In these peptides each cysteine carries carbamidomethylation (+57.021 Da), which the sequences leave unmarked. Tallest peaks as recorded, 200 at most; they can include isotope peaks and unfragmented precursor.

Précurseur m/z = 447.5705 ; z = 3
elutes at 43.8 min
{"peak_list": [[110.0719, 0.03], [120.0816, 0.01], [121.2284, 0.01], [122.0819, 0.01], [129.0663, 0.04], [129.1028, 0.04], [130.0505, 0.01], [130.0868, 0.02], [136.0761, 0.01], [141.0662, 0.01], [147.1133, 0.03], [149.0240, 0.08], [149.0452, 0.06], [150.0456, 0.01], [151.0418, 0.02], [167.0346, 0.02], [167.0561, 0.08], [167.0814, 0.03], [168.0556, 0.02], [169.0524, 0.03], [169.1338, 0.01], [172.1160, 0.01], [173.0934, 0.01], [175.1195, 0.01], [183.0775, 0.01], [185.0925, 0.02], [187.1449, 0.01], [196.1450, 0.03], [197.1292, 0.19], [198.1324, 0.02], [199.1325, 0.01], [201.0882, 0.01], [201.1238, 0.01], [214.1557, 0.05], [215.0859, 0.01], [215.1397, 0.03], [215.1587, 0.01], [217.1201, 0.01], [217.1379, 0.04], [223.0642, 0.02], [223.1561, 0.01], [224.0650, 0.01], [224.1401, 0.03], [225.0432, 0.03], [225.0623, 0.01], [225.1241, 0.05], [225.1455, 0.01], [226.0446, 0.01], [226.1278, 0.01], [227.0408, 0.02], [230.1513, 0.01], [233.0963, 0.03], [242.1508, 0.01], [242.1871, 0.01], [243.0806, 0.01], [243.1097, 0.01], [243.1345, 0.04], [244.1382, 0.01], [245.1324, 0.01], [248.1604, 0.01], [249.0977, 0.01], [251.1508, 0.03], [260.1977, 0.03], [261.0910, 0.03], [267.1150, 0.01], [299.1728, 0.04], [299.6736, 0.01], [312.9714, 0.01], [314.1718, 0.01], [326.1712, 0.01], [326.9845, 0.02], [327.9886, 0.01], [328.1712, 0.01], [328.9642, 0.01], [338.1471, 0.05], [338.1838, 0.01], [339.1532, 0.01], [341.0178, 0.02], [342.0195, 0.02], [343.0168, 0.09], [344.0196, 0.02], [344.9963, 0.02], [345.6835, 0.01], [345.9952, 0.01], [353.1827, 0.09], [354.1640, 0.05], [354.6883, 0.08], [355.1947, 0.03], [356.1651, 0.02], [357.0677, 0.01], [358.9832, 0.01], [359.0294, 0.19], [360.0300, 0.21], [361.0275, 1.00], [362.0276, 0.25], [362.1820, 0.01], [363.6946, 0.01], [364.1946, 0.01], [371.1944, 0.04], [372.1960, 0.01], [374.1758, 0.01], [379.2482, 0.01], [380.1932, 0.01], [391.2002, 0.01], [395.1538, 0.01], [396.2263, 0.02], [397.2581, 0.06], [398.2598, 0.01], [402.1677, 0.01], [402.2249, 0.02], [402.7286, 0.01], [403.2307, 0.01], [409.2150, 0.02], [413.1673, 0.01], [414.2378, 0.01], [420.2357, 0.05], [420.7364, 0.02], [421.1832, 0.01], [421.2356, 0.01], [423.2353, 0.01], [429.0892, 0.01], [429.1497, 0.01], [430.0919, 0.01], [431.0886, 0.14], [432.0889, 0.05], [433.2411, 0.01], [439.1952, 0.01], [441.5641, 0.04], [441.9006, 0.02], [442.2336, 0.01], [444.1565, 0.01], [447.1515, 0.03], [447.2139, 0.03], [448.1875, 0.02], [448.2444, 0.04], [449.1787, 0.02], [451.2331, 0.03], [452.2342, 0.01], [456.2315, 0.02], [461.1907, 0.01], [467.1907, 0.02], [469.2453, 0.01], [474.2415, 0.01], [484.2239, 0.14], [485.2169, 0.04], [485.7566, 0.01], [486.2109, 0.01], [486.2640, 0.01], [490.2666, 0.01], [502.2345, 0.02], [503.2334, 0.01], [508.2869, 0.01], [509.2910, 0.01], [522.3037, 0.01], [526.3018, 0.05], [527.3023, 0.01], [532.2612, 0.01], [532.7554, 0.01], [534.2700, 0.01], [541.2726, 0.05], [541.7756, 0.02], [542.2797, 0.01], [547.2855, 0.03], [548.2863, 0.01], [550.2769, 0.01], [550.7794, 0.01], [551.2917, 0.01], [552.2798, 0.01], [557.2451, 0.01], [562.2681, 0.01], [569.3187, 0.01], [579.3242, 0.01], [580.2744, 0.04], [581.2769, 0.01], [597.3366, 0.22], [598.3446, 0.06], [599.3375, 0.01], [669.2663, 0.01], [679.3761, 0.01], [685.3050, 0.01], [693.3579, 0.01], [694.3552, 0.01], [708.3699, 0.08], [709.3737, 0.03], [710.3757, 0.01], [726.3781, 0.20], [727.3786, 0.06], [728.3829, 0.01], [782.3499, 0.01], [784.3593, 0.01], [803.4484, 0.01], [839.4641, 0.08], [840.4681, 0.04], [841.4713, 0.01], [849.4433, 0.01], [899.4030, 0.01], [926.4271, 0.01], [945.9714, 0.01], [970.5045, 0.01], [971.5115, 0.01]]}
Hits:
#1 QIEMLEAEHLK, probability 0.99
Modified residues: none
Monoisotopic mass: 1339.6806 Da
Intensity explained: 37%
Cleavages seen: 9 of 10
Neutral mass: 1339.690 Da
Order taken from the database: Q1-I2
Ions assigned:
m/z 597.3366: y5
m/z 726.3781: y6
m/z 484.2239: b4-H2O
m/z 353.1827: b3-H2O
m/z 708.3699: y6-H2O
m/z 354.6883: y6-H2O++
m/z 839.4641: y7
m/z 397.2581: y3
m/z 727.3786: y6 iso1
m/z 598.3446: y5 iso1
m/z 526.3018: y4
m/z 354.1640: b3-NH3
m/z 420.2357: y7++
m/z 225.1241: b2-NH3
m/z 338.1471: internal AEH
m/z 541.2726: y9-H2O++
m/z 214.1557: a2
m/z 441.5641: parent-H2O+++
m/z 371.1944: b3
m/z 840.4681: y7 iso1
m/z 129.1028: y1-H2O
m/z 299.1728: y5++
m/z 260.1977: y2
m/z 147.1133: y1
m/z 709.3737: y6-H2O iso1
m/z 451.2331: internal AEHL
m/z 110.0719: Imm-H
m/z 224.1401: b2-H2O
m/z 441.9006: parent-H2O+++ iso1
m/z 541.7756: y9-H2O++ iso1
m/z 502.2345: b4
m/z 467.1907: internal EAEH
m/z 356.1651: internal IEM-H2O
m/z 420.7364: y7++ iso1
m/z 130.0868: y1-NH3
m/z 508.2869: y4-H2O
m/z 485.7566: y8++
m/z 242.1508: b2
m/z 442.2336: parent-H2O+++ iso2
m/z 527.3023: y4 iso1
m/z 728.3829: y6 iso2
m/z 374.1758: internal IEM
m/z 398.2598: y3 iso1
m/z 970.5045: y8
m/z 380.1932: internal EHL
m/z 299.6736: y5++ iso1
m/z 550.2769: y9++
m/z 542.2797: y9-H2O++ iso2
m/z 841.4713: y7 iso2
m/z 926.4271: b8-H2O
m/z 579.3242: y5-H2O
m/z 372.1960: b3 iso1
m/z 363.6946: y6++
m/z 379.2482: y3-H2O
m/z 550.7794: y9++ iso1
m/z 710.3757: y6-H2O iso2
m/z 452.2342: internal AEHL iso1
m/z 215.1587: a2 iso1
m/z 971.5115: y8 iso1
m/z 503.2334: b4 iso1
m/z 421.2356: y7++ iso2
m/z 509.2910: y4-H2O iso1
m/z 362.1820: internal EHL-H2O
m/z 199.1325: y3++
m/z 242.1871: y2-H2O
m/z 364.1946: y6++ iso1
m/z 339.1532: internal AEH iso1
m/z 226.1278: b2-NH3 iso1
m/z 314.1718: internal LEA
m/z 474.2415: a4

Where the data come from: Organism(s): Homo sapiens. How were the ions fragmented? By HCD.